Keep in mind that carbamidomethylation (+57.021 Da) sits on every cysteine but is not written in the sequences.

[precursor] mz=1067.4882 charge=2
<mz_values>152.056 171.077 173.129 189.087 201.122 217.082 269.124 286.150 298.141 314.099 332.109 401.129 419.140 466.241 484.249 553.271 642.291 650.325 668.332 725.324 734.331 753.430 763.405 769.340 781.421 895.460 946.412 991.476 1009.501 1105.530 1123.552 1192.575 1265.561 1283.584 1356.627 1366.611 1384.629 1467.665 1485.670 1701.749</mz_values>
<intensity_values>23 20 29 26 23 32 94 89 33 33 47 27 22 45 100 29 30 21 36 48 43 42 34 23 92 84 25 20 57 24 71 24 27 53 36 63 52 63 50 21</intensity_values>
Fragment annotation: 286.150 [b_2 +ER], 484.249 [b_4 +PT], 668.332 [b_6 +PS], 781.421 [b_7 +L], 895.460 [b_8 +N], 1009.501 [b_9 +N], 1123.552 [b_10 +N], 1283.584 [b_11 +C], 642.291 [b_11^2], 1384.629 [b_12 +T], 1485.670 [b_13 +T], 1701.749 [b_15 +SE], 269.124 [b_2-17], 466.241 [b_4-18], 650.325 [b_6-18], 763.405 [b_7-18], 1105.530 [b_10-18], 553.271 [b_10-18^2], 1265.561 [b_11-18], 1366.611 [b_12-18], 1467.665 [b_13-18], 734.331 [b_13-18^2], 1356.627 [a_12], 171.077 [TS-18 internal], 173.129 [SL-28 internal], 189.087 [TS internal], 201.122 [SL internal], 217.082 [SE internal], 314.099 [SED-18 internal], 332.109 [SED internal], 419.140 [SEDS internal]
Possible sequences:
#1 ERPTPSLNNNCTTSEDSLV	near certain
Error: -1.2 ppm | Bond coverage: 11 of 18 | Protein: Bifunctional glutamate/proline--tRNA ligase (EPRS1, P07814) | Position in protein: 734-752 | Organism: Homo sapiens | Cleavage: one end was not made by the enzyme

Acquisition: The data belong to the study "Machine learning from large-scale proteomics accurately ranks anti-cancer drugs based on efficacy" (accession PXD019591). The sample was taken from Homo sapiens. Sample details: material: cancer cell line. Proteolysis: trypsin. For these measurements the instrument was Q Exactive Plus.